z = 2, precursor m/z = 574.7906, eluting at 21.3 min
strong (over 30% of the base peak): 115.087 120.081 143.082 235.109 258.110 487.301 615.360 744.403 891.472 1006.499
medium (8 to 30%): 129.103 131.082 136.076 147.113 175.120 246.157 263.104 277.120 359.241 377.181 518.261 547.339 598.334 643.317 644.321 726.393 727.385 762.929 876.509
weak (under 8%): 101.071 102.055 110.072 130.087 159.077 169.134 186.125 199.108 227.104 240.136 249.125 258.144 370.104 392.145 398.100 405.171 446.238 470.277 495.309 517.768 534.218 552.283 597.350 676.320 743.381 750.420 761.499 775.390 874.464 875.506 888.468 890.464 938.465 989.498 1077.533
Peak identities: Q immonium at 101.071, E immonium at 102.055, a2 at 115.087, F immonium at 120.081, b2 at 143.082, y1 at 175.120, int(DF-CO) at 235.109, y2 at 246.157, int(FE-CO) at 249.125, b3 at 258.110, int(DF) at 263.104, int(FE) at 277.120, y3 at 359.241, int(DFE) at 392.145, y7++ at 446.238, y4-NH3 at 470.277, y4 at 487.301, b5 at 534.218, y5-NH3 at 598.334, y5 at 615.360, y6-H2O at 726.393, y6 at 744.403, y7 at 891.472, y8 at 1006.499, y9 at 1077.533
Candidate: AADFEQQLAR
ID confidence: 0.99
Not ruled out: n/a
Modifications: none | Calculated monoisotopic mass: 1147.5622 Da | Precursor error: +3.9 ppm | Explained intensity: 71% | Bonds covered: 9 of 9 | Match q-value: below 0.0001 | Protein: Exodeoxyribonuclease 7 small subunit (xseB, Q72CD5)

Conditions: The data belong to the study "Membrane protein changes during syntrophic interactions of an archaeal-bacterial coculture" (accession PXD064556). The study covers Nitratidesulfovibrio vulgaris str. Hildenborough and Methanococcus maripaludis S2. Sample conditions: material: whole cells; medium: CCMA medium, anaerobic, 37 °C; time: stationary phase. Proteolysis was carried out with trypsin. Data were collected with HCD fragmentation on Orbitrap Exploris 480.